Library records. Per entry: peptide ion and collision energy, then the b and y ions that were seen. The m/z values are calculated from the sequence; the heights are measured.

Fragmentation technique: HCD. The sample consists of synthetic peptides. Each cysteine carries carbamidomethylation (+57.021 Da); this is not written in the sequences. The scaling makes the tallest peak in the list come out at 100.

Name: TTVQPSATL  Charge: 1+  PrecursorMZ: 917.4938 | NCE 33
203.103	14	b2
233.150	7	y2
302.171	4	b3
430.230	10	b4
488.271	100	y5
616.330	5	y6

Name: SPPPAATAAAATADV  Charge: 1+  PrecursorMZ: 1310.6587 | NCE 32
185.092	80	b2
282.145	71	b3
450.235	37	b5
476.235	11	y5
521.272	63	b6
622.320	25	b7
693.357	52	b8
764.394	77	b9
790.394	21	y9
835.431	63	b10
906.468	39	b11
1007.516	12	b12
1126.574	100	y13
1223.627	31	y14

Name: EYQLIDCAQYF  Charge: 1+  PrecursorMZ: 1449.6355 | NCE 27
166.086	8	y1
421.172	89	b3
534.256	100	b4
647.340	45	b5
762.367	21	b6
922.398	28	b7
993.435	50	b8
1121.493	27	b9
1284.557	24	b10

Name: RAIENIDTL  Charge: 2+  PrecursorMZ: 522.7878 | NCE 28
132.102	22	y1
233.150	43	y2
235.640	1	b4++
292.661	3	b5++
341.230	11	b3
348.177	3	y3
349.203	5	b6++
406.717	4	b7++
457.241	18	b8++
470.272	15	b4
584.315	66	b5
697.399	47	b6
812.426	100	b7
913.474	31	b8